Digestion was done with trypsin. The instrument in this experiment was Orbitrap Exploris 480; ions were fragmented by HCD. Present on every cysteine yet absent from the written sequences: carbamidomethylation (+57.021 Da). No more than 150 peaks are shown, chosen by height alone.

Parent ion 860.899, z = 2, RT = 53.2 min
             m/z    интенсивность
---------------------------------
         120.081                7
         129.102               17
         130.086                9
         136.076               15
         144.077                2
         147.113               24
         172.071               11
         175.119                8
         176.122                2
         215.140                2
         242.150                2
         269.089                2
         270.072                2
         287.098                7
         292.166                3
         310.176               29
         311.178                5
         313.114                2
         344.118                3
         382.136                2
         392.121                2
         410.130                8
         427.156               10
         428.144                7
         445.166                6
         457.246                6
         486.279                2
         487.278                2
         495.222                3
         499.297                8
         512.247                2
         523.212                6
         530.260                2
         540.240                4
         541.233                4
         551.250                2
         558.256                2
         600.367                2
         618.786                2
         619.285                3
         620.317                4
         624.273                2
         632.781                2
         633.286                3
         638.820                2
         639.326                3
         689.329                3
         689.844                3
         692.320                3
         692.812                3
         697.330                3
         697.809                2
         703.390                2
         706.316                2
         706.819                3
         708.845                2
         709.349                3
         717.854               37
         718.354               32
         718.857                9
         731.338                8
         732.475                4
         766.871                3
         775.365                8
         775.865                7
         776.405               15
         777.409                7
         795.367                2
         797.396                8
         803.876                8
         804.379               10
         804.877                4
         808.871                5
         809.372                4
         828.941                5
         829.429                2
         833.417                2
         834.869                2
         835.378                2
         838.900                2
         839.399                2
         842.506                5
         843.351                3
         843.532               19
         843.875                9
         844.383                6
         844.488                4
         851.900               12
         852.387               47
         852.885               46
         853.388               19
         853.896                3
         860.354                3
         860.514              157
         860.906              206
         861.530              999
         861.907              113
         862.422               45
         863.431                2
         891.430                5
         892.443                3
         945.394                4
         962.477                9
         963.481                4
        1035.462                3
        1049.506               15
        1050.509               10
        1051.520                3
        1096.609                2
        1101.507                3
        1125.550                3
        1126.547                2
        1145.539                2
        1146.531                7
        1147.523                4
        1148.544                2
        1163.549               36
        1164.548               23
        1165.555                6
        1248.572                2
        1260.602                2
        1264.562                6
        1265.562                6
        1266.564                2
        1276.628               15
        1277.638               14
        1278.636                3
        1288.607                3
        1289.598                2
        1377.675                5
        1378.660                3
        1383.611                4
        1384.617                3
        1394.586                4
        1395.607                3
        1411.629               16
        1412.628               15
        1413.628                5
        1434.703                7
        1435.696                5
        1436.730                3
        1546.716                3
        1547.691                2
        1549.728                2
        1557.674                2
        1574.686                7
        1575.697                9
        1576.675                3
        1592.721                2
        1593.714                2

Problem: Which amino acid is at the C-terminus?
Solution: Residue: lysine (K).

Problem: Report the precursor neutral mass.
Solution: By the relation M = (m/z − 1.00728) × 2, M is 1719.783 Da.

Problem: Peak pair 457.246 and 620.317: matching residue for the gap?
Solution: Gap of 163.071 observed, consistent with residue mass 163.063 for tyrosine (Y).

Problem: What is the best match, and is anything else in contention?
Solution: NGDGTINSADRYFYK
Reliability: near certain, 99%

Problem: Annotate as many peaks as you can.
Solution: 120.08 (immonium F); 129.10 (y1-H2O); 130.09 (y1-NH3); 136.08 (immonium Y); 144.08 (a2); 147.11 (y1); 172.07 (b2); 215.14 (internal TI); 269.09 (b3-H2O); 270.07 (b3-NH3); 287.10 (b3); 292.17 (y2-H2O); 310.18 (y2); 311.18 (y2 M+1); 344.12 (b4); 427.16 (b5-H2O); 428.14 (b5-NH3); 445.17 (b5); 457.25 (y3); 530.26 (a6); 540.24 (b6-H2O); 541.23 (b6-NH3); 551.25 (b11(2+)); 558.26 (b6); 620.32 (y4); 624.27 (b12-NH3(2+)); 632.78 (b12(2+)); 633.29 (b12(2+) M+1); 638.82 (y10(2+)); 639.33 (y10(2+) M+1); 697.81 (b13-NH3(2+)); 706.32 (b13(2+)); 706.82 (b13(2+) M+1); 708.85 (y12-H2O(2+)); 709.35 (y12-NH3(2+)); 717.85 (y12(2+)); 718.35 (y12(2+) M+1); 718.86 (y12(2+) M+2); 775.37 (y13(2+)); 775.87 (y13(2+) M+1); 776.41 (y5); 777.41 (y5 M+1); 795.37 (y14-NH3(2+)); 803.88 (y14(2+)); 804.38 (y14(2+) M+1); 804.88 (y14(2+) M+2); 851.90 (precursor-H2O(2+)); 852.39 (precursor-NH3(2+)); 852.89 (precursor-NH3(2+) M+1); 853.39 (precursor-NH3(2+) M+2); 853.90 (precursor-NH3(2+) M+3); 860.91 (precursor(2+)); 891.43 (y6); 945.39 (b10); 962.48 (y7); 963.48 (y7 M+1); 1049.51 (y8); 1050.51 (y8 M+1); 1051.52 (y8 M+2); 1101.51 (b11); 1145.54 (y9-H2O); 1146.53 (y9-NH3); 1163.55 (y9); 1164.55 (y9 M+1); 1165.56 (y9 M+2); 1264.56 (b12); 1265.56 (b12 M+1); 1266.56 (b12 M+2); 1276.63 (y10); 1277.64 (y10 M+1); 1278.64 (y10 M+2); 1377.68 (y11); 1394.59 (b13-NH3); 1411.63 (b13); 1412.63 (b13 M+1); 1413.63 (b13 M+2); 1434.70 (y12); 1435.70 (y12 M+1); 1549.73 (y13); 1557.67 (b14-NH3); 1574.69 (b14); 1575.70 (b14 M+1)

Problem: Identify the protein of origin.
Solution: TonB-dependent receptor (DW712_14290, A0A414L834, Bacteroides intestinalis), residues 864 to 878 (shared; other genes: 2).

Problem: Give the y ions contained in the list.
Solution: y1, y2, y3, y4, y5, y6, y7, y8, y9, y10, y11, y12, y13 and y14.